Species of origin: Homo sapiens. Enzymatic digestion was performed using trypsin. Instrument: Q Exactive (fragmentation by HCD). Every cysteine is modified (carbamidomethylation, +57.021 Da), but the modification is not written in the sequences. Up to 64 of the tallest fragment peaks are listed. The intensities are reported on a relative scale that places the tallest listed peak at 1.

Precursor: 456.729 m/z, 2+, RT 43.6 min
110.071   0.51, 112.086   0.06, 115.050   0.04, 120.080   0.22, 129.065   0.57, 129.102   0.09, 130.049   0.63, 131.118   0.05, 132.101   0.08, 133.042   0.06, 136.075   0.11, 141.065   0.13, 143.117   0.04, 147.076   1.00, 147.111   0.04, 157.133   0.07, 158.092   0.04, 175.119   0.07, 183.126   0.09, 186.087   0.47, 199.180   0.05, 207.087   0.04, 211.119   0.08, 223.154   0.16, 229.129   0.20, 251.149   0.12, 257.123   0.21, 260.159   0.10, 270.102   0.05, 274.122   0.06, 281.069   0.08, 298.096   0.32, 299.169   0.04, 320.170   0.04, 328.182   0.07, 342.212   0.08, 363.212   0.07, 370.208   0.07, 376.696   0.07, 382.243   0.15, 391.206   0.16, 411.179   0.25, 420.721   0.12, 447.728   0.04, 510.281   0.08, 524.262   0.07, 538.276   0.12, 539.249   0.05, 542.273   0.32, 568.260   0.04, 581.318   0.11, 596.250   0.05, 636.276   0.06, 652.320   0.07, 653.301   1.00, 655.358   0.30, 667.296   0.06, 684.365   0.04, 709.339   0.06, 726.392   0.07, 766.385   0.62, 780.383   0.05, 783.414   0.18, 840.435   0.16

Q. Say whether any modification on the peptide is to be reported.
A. None to report.

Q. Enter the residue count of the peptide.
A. Residues: 7.

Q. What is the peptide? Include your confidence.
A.
1) RAYFDLQ [high, 95%]

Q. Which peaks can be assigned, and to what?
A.
112.086,imm(R-NH3)
120.080,imm(F)
129.065,y1-H2O
130.049,y1-NH3
136.075,imm(Y)
147.076,y1
211.119,b2-NH3
260.159,y2
363.212,a3
391.206,b3
447.728,prec-H2O^2
510.281,a4
538.276,b4
539.249,int. YFDL
636.276,b5-NH3
653.301,b5
766.385,b6

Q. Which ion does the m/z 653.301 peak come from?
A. m/z 653.301 is assigned as b5, that is, the first 5 residues (RAYFD), charge 1+.